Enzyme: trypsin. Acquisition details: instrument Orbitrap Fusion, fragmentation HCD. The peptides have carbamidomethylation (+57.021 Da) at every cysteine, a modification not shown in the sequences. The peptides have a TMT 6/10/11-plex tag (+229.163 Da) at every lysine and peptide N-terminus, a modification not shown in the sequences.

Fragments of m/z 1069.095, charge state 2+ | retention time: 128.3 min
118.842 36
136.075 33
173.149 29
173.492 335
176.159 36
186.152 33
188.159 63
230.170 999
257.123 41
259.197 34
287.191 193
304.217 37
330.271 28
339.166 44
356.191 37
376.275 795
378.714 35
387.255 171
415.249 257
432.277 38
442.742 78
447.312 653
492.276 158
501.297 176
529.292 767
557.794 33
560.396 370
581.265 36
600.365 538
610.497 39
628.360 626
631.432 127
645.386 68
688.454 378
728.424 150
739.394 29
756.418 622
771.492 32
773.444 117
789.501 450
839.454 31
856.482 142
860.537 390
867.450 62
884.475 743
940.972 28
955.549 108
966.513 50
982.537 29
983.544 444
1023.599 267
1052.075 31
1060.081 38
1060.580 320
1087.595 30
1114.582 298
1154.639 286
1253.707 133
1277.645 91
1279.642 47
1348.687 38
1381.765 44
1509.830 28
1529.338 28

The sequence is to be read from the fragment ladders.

The neutral mass of the precursor (m/z 1069.095, 2+) is 2136.175 Da.

y series, reading in from the C-terminus, initial value water plus a proton (19.018):
y1 376.275: +357.257 = K(+229.16)
y2 447.312: +71.037 = A
y3 560.396: +113.084 = L/I
y4 631.432: +71.036 = A
y5 688.454: +57.022 = G
y6 789.501: +101.047 = T
y7 860.537: +71.036 = A
y8 1023.599: +163.062 = Y
y9 1154.639: +131.040 = M
y10 1253.707: +99.068 = V
y11 1381.765: +128.058 = Q
y12 1509.830: +128.065 = Q
Delta (MH+ - last y): 627.35 = a stretch of undetermined residues

b series from the N-terminal end, starting value H+ (1.007):
b1 287.191: +286.184 = G with the terminal +229.16
b2 415.249: +128.058 = Q
b3 529.292: +114.043 = N
b4 628.360: +99.068 = V
b5 756.418: +128.058 = Q
b6 884.475: +128.057 = Q
b7 983.544: +99.069 = V
b8 1114.582: +131.038 = M
b9 1277.645: +163.063 = Y
b10 1348.687: +71.042 = A

The matching peptide is GQNVQQVMYATGALAK; 2136.177 Da is its calculated mass. The steps do not tell L from I, so the letters chosen there are not shown by the ladders.

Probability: 99%
Ion assignments: 136.075: Y immonium, 230.170: tag ion, 257.123: internal QQ, 259.197: a1, 287.191: b1, 356.191: internal VQQ, 376.275: y1, 387.255: a2, 415.249: b2, 447.312: y2, 501.297: a3, 529.292: b3, 560.396: y3, 600.365: a4, 628.360: b4, 631.432: y4, 688.454: y5, 728.424: a5, 739.394: b5-NH3, 756.418: b5, 771.492: y6-H2O, 789.501: y6, 856.482: a6, 860.537: y7, 867.450: b6-NH3, 884.475: b6, 955.549: a7, 966.513: b7-NH3, 983.544: b7, 1023.599: y8, 1060.081: parent-H2O++, 1060.580: parent-NH3++, 1114.582: b8, 1154.639: y9, 1253.707: y10, 1277.645: b9, 1348.687: b10, 1381.765: y11, 1509.830: y12